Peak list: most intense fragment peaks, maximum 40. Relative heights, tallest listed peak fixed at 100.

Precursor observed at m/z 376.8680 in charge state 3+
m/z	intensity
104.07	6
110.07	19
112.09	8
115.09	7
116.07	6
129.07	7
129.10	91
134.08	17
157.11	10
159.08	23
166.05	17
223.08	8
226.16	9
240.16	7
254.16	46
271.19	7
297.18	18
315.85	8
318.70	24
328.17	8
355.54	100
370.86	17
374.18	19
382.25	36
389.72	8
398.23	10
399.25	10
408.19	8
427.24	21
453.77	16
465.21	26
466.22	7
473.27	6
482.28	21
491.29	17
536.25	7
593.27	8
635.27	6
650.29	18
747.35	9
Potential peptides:
1) RPKPGGAGGKGM(ox) 0.90
Modified residues: oxidation on M12; Chemical formula: C46H81N17O14S; Precursor mass error: -4.2 ppm; Backbone bonds with an ion: 10 of 11; Source protein: BUD13 homolog (BUD13, Q9BRD0); Location: 38-49; Precursor neutral mass: 1127.582 Da; Residues whose order the peaks leave open: R1-P2
Ions assigned: immonium R-NH3 at 112.09, int(GA) at 129.07, y2-CH4SO at 159.08, y1 at 166.05, y2 at 223.08, int(PK) at 226.16, b4++ at 240.16, b2 at 254.16, b6++ at 297.18, prec-CH4SO+++ at 355.54, prec-H2O+++ at 370.86, y9++ at 374.18, b3 at 382.25, b9++ at 389.72, y4 at 408.19, b10++ at 453.77, y5 at 465.21, b11-H2O++ at 473.27, b11++ at 482.28, y6 at 536.25, y7 at 593.27, y8 at 650.29, y9 at 747.35

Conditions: Sample species: Homo sapiens. The sample: strain: HCC1937; material: cells; extract: HLA class I bound peptides (immunoprecipitation); method: Q Exactive. For these spectra the fragmentation method was HCD.